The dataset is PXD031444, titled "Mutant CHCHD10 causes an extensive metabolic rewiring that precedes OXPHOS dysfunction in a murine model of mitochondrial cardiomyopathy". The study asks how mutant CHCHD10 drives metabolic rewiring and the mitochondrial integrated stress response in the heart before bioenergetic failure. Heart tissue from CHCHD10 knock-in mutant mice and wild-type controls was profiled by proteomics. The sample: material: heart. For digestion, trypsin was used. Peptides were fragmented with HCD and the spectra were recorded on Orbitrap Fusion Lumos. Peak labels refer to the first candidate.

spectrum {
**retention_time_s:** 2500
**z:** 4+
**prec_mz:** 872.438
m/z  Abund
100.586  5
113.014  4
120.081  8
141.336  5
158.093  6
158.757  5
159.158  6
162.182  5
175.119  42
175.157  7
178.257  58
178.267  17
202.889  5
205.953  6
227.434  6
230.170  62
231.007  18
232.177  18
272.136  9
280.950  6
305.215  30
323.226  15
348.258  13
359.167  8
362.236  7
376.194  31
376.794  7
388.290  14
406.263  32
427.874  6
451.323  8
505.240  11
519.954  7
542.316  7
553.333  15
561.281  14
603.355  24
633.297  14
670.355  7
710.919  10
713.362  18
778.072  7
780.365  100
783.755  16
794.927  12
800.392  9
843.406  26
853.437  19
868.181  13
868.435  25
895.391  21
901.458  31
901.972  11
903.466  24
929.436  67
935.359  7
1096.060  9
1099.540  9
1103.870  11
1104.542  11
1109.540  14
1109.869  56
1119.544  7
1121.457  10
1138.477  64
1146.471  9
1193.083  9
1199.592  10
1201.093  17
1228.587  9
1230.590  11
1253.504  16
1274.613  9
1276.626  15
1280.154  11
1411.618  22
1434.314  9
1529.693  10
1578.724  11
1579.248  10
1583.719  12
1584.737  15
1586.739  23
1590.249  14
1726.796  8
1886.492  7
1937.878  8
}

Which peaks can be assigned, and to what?
| m/z | ion |
|---|---|
| 175.119 | y1 +R |
| 376.194 | y3 +SN |
| 505.240 | y4 +E |
| 633.297 | y5 +Q |
| 780.365 | y6 +F |
| 895.391 | y7 +D |
| 1138.477 | y9 +NE |
| 1253.504 | y10 +D |
| 843.406 | y11 2+ +K(+304.21) |
| 778.072 | y14 3+ +K(+304.21)VD |
| 853.437 | y16 3+ +PE |
| 406.263 | b1 +(+304.21)-T |
| 553.333 | b2 +F |
| 713.362 | b3 +C(+57.02) |
| 800.392 | b4 +S |
| 929.436 | b5 +E |
| 783.755 | b12 3+ |
| 158.093 | y1-NH3 |
| 272.136 | y2-NH3 |
| 359.167 | y3-NH3 |
| 1121.457 | y9-NH3 |
| 868.181 | parent-NH3 4+ |
| 120.081 | Imm-F |
| 305.215 | intact tag |
| 868.435 | parent-NH3 4+ iso1 |

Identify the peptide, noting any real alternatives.
#1 (+304.21)-TFC(+57.02)SEPEK(+304.21)VDK(+304.21)DNEDFQESNR (firm, 99%)